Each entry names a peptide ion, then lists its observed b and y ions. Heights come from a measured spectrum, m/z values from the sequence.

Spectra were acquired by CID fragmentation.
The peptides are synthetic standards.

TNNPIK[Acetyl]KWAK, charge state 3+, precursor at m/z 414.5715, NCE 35
147.113;2 (y1)
216.098;18 (b2)
218.150;1 (y2)
266.666;2 (y4++)
330.141;2 (b3)
351.719;3 (y5++)
404.229;5 (y3)
408.261;38 (y6++)
456.787;37 (y7++)
513.808;100 (y8++)
532.324;2 (y4)
540.278;2 (b5)
548.301;6 (b9++)
570.830;36 (y9++)
702.430;1 (y5)

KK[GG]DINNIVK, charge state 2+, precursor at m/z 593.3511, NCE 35
246.181;39 (y2)
294.179;3 (y5++)
357.201;4 (b5++)
359.265;6 (y3)
371.240;30 (b2)
408.235;2 (y7++)
414.222;26 (b6++)
470.764;77 (b7++)
473.308;12 (y4)
486.267;20 (b3)
520.298;31 (b8++)
529.304;100 (y8++)
587.351;17 (y5)
599.351;10 (b4)
700.435;53 (y6)
713.394;13 (b5)
815.462;63 (y7)
827.437;46 (b6)
940.521;79 (b7)
1039.589;91 (b8)
1057.600;74 (y8)

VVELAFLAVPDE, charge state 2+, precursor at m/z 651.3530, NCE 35
263.087;3 (y2)
360.140;100 (y3)
441.271;2 (b4)
459.209;28 (y4)
512.308;13 (b5)
530.246;12 (y5)
643.330;28 (y6)
659.376;19 (b6)
772.460;17 (b7)
790.398;15 (y7)
843.497;35 (b8)
861.435;2 (y8)
942.566;96 (b9)

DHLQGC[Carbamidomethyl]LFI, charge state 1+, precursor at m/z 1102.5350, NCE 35
366.177;3 (b3)
494.236;8 (b4)
551.257;5 (b5)
711.288;17 (b6)
737.365;6 (y6)
824.372;49 (b7)
850.449;11 (y7)
971.440;100 (b8)
987.508;12 (y8)

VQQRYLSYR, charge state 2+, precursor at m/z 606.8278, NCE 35
175.119;17 (y1)
228.134;20 (b2)
256.651;2 (b4++)
338.182;26 (y2)
356.193;7 (b3)
394.724;1 (b6++)
425.214;65 (y3)
429.235;14 (y6++)
438.240;2 (b7++)
493.264;34 (y7++)
512.294;37 (b4)
519.772;7 (b8++)
538.298;48 (y4)
557.294;13 (y8++)
675.357;17 (b5)
701.362;100 (y5)
788.441;64 (b6)
857.463;23 (y6)
875.473;49 (b7)
985.521;3 (y7)
1038.537;81 (b8)

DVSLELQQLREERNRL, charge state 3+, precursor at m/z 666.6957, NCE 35
215.103;5 (b2)
279.677;11 (y4++)
288.203;11 (y2)
302.135;5 (b3)
344.198;32 (y5++)
558.347;32 (y4)
607.342;5 (y9++)
671.371;11 (y10++)
727.913;21 (y11++)
792.434;21 (y12++)
848.976;26 (y13++)
892.492;100 (y14++)
1311.690;11 (b11)

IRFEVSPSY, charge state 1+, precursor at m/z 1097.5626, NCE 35
366.166;19 (y3)
417.261;12 (b3)
453.198;19 (y4)
546.303;100 (b4)
645.372;35 (b5)
732.404;50 (b6)
828.377;4 (y7)
829.457;12 (b7)
916.489;58 (b8)
984.479;12 (y8)